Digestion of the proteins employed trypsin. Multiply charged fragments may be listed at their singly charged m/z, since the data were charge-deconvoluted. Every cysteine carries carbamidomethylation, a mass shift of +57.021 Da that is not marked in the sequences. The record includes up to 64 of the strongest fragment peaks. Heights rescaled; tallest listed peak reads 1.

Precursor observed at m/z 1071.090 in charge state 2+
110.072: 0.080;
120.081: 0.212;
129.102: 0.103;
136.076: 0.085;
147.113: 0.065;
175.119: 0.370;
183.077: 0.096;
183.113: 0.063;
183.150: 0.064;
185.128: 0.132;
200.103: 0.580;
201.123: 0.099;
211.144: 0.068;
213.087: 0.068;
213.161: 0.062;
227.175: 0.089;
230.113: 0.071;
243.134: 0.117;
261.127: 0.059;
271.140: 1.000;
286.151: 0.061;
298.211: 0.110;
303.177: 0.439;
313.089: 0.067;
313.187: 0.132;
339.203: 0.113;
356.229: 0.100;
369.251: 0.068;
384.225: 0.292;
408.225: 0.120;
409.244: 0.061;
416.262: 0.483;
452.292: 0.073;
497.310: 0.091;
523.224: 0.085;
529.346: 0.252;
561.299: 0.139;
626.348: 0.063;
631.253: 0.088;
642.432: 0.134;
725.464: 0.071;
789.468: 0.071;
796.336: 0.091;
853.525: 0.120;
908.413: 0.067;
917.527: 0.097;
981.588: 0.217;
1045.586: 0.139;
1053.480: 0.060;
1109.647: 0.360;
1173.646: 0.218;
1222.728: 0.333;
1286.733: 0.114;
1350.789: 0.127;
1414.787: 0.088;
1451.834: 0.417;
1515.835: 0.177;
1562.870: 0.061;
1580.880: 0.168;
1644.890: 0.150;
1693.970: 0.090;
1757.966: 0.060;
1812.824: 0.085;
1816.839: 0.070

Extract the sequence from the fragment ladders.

The precursor m/z of 1071.090 at charge 2+ translates to a neutral mass of 2140.165 Da.

Reading the y ions from the C-terminus, with water plus a proton (19.018) as the start:
y1 175.119: +156.101 = R
y2 303.177: +128.058 = Q
y3 416.262: +113.085 = L/I
y4 529.346: +113.084 = L/I
y5 642.432: +113.086 = L/I
y6 789.468: +147.036 = M(+15.99)
y7 917.527: +128.059 = Q
y8 1045.586: +128.059 = Q
y9 1173.646: +128.060 = Q
y10 1286.733: +113.087 = L/I
y11 1414.787: +128.054 = Q
y12 1515.835: +101.048 = T
y13 1644.890: +129.055 = E
y14 1757.966: +113.076 = L/I
Taking the last y ion from MH+ leaves 383.21 = residues not identified by this step

b series (read from the N-terminus; start 1.007, a proton):
b2 200.103: +199.096 = a gap consistent with A + Q
b3 271.140: +71.037 = A
b4 384.225: +113.085 = L/I
b5 497.310: +113.085 = L/I
b6 626.348: +129.038 = E

Combined: {199.096}ALLETQLQQQM(+15.99)LLLQR. These steps give only the mass of each gap. Read L as L or I.

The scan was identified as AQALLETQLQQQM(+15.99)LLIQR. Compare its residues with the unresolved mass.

The gap of 199.096 is AQ, calculated 199.096.
Total: 2140.167 Da calculated, 2140.165 Da from the precursor.

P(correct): 99%
What each peak is:
175.119,y1
303.177,y2
416.262,y3
529.346,y4
642.432,y5
789.468,y6
917.527,y7
1045.586,y8
1173.646,y9
1286.733,y10
1414.787,y11
1515.835,y12
1644.890,y13
1757.966,y14
200.103,b2
271.140,b3
384.225,b4
497.310,b5
626.348,b6
286.151,y2-NH3
725.464,y6-CH4SO
853.525,y7-CH4SO
981.588,y8-CH4SO
1109.647,y9-CH4SO
1222.728,y10-CH4SO
1350.789,y11-CH4SO
1451.834,y12-CH4SO
1580.880,y13-CH4SO
1693.970,y14-CH4SO
183.077,b2-NH3
356.229,a4
185.128,internal AL
227.175,internal LL
230.113,internal TQ
243.134,internal LE
261.127,internal M(+15.99)L
298.211,internal ALL
313.187,internal QAL